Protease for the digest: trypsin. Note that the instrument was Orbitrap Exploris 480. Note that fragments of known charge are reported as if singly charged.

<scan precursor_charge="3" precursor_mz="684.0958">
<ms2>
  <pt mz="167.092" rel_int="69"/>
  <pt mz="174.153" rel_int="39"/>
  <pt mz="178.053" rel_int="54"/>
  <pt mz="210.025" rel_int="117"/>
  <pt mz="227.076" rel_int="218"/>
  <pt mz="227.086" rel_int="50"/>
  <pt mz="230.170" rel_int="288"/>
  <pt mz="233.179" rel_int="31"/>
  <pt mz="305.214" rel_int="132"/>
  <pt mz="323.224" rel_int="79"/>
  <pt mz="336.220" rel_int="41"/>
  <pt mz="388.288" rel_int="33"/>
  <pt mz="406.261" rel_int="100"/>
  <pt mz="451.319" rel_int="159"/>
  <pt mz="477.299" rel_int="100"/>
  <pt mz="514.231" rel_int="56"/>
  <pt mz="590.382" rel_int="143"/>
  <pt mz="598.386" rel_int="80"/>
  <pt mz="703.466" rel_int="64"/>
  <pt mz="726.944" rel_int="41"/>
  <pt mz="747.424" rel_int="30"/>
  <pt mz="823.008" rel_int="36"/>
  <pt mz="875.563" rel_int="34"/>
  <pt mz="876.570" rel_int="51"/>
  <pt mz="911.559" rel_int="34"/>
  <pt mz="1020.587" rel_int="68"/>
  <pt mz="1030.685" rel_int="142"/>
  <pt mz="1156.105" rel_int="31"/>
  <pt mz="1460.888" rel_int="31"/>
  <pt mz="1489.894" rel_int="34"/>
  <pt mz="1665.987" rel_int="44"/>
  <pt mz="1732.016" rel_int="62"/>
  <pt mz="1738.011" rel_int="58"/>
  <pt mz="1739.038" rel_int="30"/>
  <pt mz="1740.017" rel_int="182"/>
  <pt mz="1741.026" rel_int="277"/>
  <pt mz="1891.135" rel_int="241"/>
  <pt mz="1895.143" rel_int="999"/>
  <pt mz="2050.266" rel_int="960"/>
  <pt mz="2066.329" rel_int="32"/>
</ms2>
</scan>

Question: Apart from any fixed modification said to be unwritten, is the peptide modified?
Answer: Yes, modified as follows: a TMTpro tag on the N-terminus, a TMTpro tag on K8 and a TMTpro tag on K10.

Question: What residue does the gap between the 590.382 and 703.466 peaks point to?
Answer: Peak-to-peak difference 113.084; matches leucine or isoleucine (L/I), residue mass 113.084.

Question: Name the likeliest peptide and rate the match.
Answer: [TMTpro]-TAILTTDK[TMTpro]FK[TMTpro], very high, 99%

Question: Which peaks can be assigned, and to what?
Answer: 305.214 -> intact tag | 406.261 -> b_1 | 451.319 -> y_1 | 477.299 -> b_2 | 590.382 -> b_3 | 598.386 -> y_2 | 703.466 -> b_4 | 726.944 -> b_8²⁺ | 823.008 -> y_9²⁺ | 1020.587 -> b_7 | 1030.685 -> y_3 | 1460.888 -> y_7 | 2050.266 -> precursor